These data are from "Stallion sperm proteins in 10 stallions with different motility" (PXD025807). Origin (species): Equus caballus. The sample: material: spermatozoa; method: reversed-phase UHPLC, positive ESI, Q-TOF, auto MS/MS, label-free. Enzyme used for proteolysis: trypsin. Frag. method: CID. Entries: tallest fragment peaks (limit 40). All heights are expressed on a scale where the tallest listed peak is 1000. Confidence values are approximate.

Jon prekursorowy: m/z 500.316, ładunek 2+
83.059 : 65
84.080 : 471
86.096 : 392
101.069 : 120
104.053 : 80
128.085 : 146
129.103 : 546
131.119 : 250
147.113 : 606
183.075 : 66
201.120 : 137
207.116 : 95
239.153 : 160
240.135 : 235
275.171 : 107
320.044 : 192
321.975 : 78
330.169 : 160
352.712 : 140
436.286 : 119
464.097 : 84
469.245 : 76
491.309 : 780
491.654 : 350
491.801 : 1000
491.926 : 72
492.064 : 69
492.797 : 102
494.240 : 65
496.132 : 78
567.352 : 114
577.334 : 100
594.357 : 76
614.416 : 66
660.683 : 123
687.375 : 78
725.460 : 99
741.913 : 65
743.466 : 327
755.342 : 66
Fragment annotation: 147.11 [y1], 275.17 [y2], 614.42 [y5], 743.47 [y6], 436.29 [y7++], 725.46 [b6], 129.10 [y1-H2O], 239.15 [b2-H2O], 240.14 [b2-NH3], 594.36 [b5-H2O], 101.07 [a1], 491.31 [prec-H2O++], 491.80 [prec-NH3++], 84.08 [Imm-K-NH3], 86.10 [Imm-L/I]
Ranking: {"QKELLLQK": "99%"}
PTMs: none
Matched intensity: 64%